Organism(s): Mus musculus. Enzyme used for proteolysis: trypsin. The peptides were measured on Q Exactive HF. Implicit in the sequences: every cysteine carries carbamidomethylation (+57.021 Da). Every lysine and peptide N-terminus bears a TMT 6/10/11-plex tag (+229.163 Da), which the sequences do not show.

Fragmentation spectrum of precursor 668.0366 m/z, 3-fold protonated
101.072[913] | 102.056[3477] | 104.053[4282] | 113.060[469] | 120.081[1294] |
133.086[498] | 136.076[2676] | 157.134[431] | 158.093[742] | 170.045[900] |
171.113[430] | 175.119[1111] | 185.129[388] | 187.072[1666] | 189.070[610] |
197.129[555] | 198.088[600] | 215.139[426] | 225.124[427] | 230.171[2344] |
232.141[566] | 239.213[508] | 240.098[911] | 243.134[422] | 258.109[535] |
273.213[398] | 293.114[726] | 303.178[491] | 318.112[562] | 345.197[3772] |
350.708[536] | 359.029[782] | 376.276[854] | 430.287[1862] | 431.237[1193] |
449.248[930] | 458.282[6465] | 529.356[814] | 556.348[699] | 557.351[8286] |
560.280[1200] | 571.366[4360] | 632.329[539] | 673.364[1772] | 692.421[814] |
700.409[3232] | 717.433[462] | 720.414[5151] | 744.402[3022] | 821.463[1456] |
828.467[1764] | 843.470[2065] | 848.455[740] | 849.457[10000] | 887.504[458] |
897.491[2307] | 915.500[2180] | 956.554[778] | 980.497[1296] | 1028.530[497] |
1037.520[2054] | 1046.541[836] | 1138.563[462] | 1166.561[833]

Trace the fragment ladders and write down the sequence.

Precursor m/z 668.0366, charge 3+, neutral mass 2001.088 Da.

y-ion ladder, read starting at the C-terminus, from H2O plus a proton (19.018):
y1 175.119: +156.101 = R
y2 232.141: +57.022 = G
y3 303.178: +71.037 = A
y4 431.237: +128.059 = Q
y5 560.280: +129.043 = E
y6 673.364: +113.084 = L/I
y7 744.402: +71.038 = A
y8 843.470: +99.068 = V
y9 956.554: +113.084 = L/I
MH+ - last y ion: 1045.54 = a gap, not read here

b series | from N-terminus | start H+ (1.007):
b1 345.197: +344.190 = D with the terminal +229.16
b2 458.282: +113.085 = L/I
b3 571.366: +113.084 = L/I
b4 700.409: +129.043 = E
b5 828.467: +128.058 = Q
b6 915.500: +87.033 = S
b7 1046.541: +131.041 = M

This spectrum was matched to DLIEQSMLVALEQAGR, which has a computed mass of 2001.077 Da. These steps cannot tell L from I.

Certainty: very strong, 99%
What each peak is:
* 458.282 = b2
* 571.366 = b3
* 104.053 = imm M
* 345.197 = b1
* 102.056 = imm E
* 700.409 = b4
* 744.402 = y7
* 230.171 = whole tag
* 897.491 = b6-18
* 915.500 = b6
* 843.470 = y8
* 430.287 = a2
* 673.364 = y6
* 828.467 = b5
* 560.280 = y5
* 431.237 = y4
* 175.119 = y1
* 101.072 = imm Q
* 240.098 = int EQ-18
* 1046.541 = b7
* 956.554 = y9
* 158.093 = y1-17
* 232.141 = y2
* 258.109 = int EQ
* 1028.530 = b7-18
* 303.178 = y3
* 887.504 = a6
* 157.134 = int AL-28
* 171.113 = int VA
* 225.124 = int IE-18
* 215.139 = int IE-28
* 243.134 = int IE
* 185.129 = int AL